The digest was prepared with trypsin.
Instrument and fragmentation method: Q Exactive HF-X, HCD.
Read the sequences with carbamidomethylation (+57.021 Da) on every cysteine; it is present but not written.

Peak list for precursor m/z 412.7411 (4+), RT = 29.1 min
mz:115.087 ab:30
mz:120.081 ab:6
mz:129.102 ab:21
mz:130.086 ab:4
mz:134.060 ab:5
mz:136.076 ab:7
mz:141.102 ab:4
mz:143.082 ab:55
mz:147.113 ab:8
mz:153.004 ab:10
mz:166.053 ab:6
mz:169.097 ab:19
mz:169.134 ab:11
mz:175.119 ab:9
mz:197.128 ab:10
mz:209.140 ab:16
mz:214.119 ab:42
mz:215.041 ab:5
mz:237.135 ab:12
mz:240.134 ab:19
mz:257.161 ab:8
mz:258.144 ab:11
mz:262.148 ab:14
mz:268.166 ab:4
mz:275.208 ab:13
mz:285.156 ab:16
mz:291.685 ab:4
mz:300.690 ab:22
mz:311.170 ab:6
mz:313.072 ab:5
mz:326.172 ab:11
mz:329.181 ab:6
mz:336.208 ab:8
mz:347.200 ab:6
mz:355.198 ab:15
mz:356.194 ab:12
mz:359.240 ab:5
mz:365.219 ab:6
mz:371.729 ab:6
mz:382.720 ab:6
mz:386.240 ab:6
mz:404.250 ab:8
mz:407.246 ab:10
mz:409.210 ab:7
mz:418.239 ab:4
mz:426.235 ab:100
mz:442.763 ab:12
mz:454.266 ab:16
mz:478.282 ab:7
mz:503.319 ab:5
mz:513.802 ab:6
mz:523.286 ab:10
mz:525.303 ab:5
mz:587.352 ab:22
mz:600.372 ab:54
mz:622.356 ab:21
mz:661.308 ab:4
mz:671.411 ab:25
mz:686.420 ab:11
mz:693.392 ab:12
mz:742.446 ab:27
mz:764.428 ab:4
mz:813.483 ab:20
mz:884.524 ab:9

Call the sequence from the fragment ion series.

Precursor (4+) at m/z 412.7411: neutral mass 1646.935 Da.

With water plus a proton (19.018) as the starting point, the y ladder from the C-terminus reads:
y1 147.113: +128.095 = K
y2 275.208: +128.095 = K
y3 404.250: +129.042 = E
y4 503.319: +99.069 = V
y5 600.372: +97.053 = P
y6 671.411: +71.039 = A
y7 742.446: +71.035 = A
y8 813.483: +71.037 = A
y9 884.524: +71.041 = A
MH+ minus the last y ion: 763.42 = unidentified residues

From the N-terminus, the b series, with one proton (1.007) as its origin:
b2 258.144: +257.137 = a gap (could be E + K, or R + T, in either order)
b3 355.198: +97.054 = P
b4 426.235: +71.037 = A
b5 523.286: +97.051 = P
b6 622.356: +99.070 = V
b7 693.392: +71.036 = A
b8 764.428: +71.036 = A

That gives [257.137]PAPVAAAAAAPVEKK; these steps do not settle the rest.

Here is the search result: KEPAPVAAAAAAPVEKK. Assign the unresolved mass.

Gap 257.137 -> KE (257.138)
Its calculated mass is 1646.936 Da, and the precursor gives 1646.935.

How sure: secure, 99%
Peak assignments: 115.09: int. AA-CO; 129.10: y1-H2O; 130.09: y1-NH3; 143.08: int. AA; 147.11: y1; 169.10: b3-H2O++; 169.13: int. PV-CO; 197.13: int. PV; 214.12: int. AAA; 240.13: b2-H2O; 258.14: b2; 262.15: b5++; 268.17: int. APV; 275.21: y2; 285.16: int. AAAA; 291.69: y5-H2O++; 300.69: y5++; 311.17: int. AAAP; 326.17: int. PVE; 336.21: y6++; 347.20: b7++; 355.20: b3; 365.22: int. PAPV; 371.73: y7++; 382.72: b8++; 386.24: y3-H2O; 404.25: y3; 407.25: y8++; 409.21: b4-NH3; 418.24: b9++; 426.24: b4; 442.76: y9++; 454.27: int. PVEK; 478.28: y10++; 503.32: y4; 513.80: y11++; 523.29: b5; 600.37: y5; 622.36: b6; 671.41: y6; 693.39: b7; 742.45: y7; 764.43: b8; 813.48: y8; 884.52: y9